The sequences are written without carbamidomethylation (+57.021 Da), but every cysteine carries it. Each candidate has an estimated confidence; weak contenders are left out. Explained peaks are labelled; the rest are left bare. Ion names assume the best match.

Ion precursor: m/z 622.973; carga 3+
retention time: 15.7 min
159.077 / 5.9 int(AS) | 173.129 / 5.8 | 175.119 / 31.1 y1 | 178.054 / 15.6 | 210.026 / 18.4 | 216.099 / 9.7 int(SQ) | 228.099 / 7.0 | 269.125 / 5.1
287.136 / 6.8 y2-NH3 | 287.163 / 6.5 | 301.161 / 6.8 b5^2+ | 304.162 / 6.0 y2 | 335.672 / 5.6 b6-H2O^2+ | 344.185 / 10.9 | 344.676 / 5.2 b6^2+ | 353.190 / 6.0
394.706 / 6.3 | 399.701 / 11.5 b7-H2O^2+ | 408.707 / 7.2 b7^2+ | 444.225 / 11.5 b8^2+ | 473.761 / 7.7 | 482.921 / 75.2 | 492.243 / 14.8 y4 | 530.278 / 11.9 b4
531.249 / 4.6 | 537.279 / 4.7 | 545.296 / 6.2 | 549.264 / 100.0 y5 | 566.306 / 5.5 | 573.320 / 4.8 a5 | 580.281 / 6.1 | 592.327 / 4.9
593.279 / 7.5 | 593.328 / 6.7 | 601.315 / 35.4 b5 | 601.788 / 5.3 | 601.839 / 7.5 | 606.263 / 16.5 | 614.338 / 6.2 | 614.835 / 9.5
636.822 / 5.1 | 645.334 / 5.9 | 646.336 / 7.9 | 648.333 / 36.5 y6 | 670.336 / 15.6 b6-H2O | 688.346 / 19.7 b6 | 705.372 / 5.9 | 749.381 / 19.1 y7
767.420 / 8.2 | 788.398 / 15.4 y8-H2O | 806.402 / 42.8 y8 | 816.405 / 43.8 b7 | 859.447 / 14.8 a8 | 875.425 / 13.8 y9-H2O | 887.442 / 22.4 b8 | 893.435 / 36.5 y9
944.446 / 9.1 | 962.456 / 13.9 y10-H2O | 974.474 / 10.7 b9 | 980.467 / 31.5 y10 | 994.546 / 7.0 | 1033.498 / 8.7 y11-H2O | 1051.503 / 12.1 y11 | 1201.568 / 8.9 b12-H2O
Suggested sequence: MRELASQASSGTVGSTER
Est. probability: 99%
Lower-ranked matches: -
PTMs: none | Molecular formula: C73H127N25O30S | Theoretical neutral mass: 1865.8901 Da | Backbone bonds with an ion: 13 of 17 | Neutral mass: 1865.897 Da

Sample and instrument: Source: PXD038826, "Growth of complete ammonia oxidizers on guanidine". The sample material stems from Candidatus Nitrospira inopinata. The proteins underwent trypsin digestion. Setup: Q Exactive HF, HCD.